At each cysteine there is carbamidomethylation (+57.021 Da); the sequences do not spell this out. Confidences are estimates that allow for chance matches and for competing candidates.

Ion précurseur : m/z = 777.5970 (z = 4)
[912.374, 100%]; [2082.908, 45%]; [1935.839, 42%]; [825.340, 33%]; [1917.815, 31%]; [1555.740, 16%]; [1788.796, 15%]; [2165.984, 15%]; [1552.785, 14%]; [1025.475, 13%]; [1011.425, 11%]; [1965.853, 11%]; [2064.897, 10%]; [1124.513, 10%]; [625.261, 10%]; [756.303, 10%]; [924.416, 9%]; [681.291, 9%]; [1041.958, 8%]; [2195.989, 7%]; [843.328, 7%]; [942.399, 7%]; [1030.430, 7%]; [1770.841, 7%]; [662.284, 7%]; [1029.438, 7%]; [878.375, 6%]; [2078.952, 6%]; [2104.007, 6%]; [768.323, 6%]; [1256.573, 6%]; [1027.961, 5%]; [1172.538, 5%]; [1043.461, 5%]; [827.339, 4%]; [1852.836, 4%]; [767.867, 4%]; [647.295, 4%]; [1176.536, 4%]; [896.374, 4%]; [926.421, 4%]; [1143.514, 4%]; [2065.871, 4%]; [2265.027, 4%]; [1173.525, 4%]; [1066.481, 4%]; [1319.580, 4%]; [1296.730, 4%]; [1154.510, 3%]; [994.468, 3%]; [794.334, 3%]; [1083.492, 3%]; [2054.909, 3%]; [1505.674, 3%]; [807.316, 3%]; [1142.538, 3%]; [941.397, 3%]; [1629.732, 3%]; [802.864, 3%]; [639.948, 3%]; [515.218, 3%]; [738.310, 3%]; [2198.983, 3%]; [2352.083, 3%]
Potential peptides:
* EHSGDVMSVSINPHNPSM(+15.99)FISGSCDSTAK 99%
PTMs: oxidation on M18 | Molecular formula: C127H199N37O48S3 | Calculated monoisotopic mass: 3106.3430 Da | Share of listed intensity explained: 77% | Cleavages seen: 15 of 28 | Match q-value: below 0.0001 | Measured neutral mass: 3106.359 Da
Labelled peaks:
ion	m/z
y(6)	681.291
y(7)	768.323
y(8)	825.340
y(9)	912.374
y(10)	1025.475
y(11)	1172.538
y(12)	1319.580
y(17)++	926.421
y(18)	1965.853
y(19)	2078.952
y(20)	2165.984
y(20)++	1083.492
y(21)	2265.027
y(22)	2352.083
y(22)++	1176.536
b(6)	625.261
b(7)	756.303
b(8)	843.328
b(9)	942.399
b(10)	1029.438
b(10)++	515.218
b(11)	1142.538
b(12)	1256.573
b(15)++	802.864
b(17)	1788.796
b(18)	1935.839
b(19)	2082.908
b(19)++	1041.958
b(20)	2195.989
y(8)-H2O	807.316
y(11)-H2O	1154.510
b(10)-H2O	1011.425
b(11)-H2O	1124.513
b(15)-NH3++	794.334
b(18)-H2O	1917.815
b(19)-H2O	2064.897
b(19)-NH3	2065.871
a(19)	2054.909

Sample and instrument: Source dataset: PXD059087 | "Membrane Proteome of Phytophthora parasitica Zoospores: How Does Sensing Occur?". organism=Phytophthora nicotianae. The sample: material: zoospore flagella membrane fraction; time: zoospore stage; medium: V8 liquid medium, then 2% water agar for 7 days, zoospores released in water; extract: membrane-enriched (Mem-PER), SDS-PAGE gel band in-gel tryptic digest. Protein digestion was performed with trypsin. MS used: timsTOF Pro.